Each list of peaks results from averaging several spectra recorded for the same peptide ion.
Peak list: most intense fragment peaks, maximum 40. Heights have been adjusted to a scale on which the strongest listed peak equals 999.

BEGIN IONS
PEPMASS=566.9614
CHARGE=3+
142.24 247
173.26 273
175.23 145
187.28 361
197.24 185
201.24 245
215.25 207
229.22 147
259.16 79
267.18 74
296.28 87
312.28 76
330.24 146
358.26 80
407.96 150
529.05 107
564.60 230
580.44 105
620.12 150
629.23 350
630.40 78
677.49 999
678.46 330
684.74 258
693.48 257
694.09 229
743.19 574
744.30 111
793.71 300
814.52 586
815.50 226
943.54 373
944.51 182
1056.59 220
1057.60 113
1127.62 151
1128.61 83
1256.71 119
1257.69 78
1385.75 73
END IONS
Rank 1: ITVEEALEHPYLER
Certainty: 0.99
Chemical formula: C76H119N19O25 | Explained intensity: 77% | Order not fixed by the main ion series: Y11-E13
Fragment ions:
y5	677.49
y6	814.52
y12 2+	743.19
y7	943.54
a2	187.28
y10 2+	629.23
y5 M+1	678.46
y13 2+	793.71
y11 2+	693.48
y9 2+	564.60
y6 M+1	815.50
y8	1056.59
b2	215.25
b2-H2O	197.24
y7 M+1	944.51
y9	1127.62
y10-H2O 2+	620.12
y6 2+	407.96
y1	175.23
y10	1256.71
y8 M+1	1057.60
y8 2+	529.05
y4	580.44
b3-H2O	296.28
y9 M+1	1128.61
y10 M+1	1257.69
y11	1385.75

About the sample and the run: Species: Zea mays. MS/MS fragmentation: HCD. MS2 resolution: low (0.5 m/z tolerance).